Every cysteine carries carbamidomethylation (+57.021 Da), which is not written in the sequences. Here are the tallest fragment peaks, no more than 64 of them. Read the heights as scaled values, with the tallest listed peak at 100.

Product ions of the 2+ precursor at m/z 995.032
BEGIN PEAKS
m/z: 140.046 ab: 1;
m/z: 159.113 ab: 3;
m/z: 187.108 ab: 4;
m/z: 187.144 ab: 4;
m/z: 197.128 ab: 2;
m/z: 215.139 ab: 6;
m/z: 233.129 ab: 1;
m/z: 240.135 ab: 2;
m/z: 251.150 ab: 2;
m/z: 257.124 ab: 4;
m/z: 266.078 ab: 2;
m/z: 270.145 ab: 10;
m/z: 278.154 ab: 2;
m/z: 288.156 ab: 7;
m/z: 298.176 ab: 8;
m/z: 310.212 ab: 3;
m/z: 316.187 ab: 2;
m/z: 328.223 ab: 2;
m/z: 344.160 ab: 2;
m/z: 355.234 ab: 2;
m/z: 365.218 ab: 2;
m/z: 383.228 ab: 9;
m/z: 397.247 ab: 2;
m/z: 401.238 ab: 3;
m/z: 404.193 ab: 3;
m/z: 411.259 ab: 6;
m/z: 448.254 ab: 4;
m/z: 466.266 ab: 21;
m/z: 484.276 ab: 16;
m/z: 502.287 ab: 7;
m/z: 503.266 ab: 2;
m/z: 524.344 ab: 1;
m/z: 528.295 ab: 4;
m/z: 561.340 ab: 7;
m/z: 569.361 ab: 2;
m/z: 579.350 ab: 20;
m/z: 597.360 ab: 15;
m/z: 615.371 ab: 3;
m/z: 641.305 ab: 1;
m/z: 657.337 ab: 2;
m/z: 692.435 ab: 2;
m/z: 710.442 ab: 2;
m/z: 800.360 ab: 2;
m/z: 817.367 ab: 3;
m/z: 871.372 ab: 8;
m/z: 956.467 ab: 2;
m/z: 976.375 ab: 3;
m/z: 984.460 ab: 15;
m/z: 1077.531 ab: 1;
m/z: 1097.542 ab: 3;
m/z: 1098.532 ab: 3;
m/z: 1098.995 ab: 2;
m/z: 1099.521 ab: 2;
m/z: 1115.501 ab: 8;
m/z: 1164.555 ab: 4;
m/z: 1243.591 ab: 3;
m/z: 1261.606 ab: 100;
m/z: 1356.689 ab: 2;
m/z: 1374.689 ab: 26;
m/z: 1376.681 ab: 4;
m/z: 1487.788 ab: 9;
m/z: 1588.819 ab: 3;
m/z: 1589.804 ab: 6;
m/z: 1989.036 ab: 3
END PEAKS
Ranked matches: {"SVTLTIIPSFICEHIMK": 0.99}
Modifications: only the fixed ones
Calculated mass: 1988.0475 Da
Explained intensity: 66%
Protein match: PDZ domain-containing protein (NEMVEDRAFT_v1g101975, A7S2D9)
Precursor neutral mass: 1988.049 Da
Order not shown by the fragments: S1-V2, F10-I11, H14-I15, M16-K17
Fragment ions: a2 (159.113); b2 (187.108); TL-CO internal (187.144); TL-H2O internal (197.128); TL internal (215.139); HI internal (251.150); b3-H2O (270.145); y2 (278.154); b3 (288.156); IPS internal (298.176); LTI-H2O internal (310.212); TLT internal (316.187); LTI internal (328.223); b4-H2O (383.228); b4 (401.238); IIPS internal (411.259); b5-H2O (484.276); b5 (502.287); y4 (528.295); b6-H2O (597.360); b6 (615.371); y5 (657.337); b7-H2O (710.442); y6 (817.367); y8 (1077.531); y9 (1164.555); y10-H2O (1243.591); y10 (1261.606); y11-H2O (1356.689); y11 (1374.689); y12 (1487.788); y13 (1588.819)

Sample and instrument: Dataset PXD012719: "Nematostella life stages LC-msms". Species sampled: Nematostella vectensis. Protein digestion was performed with trypsin. Run on Q Exactive. Note that fragments of known charge are reported as if singly charged.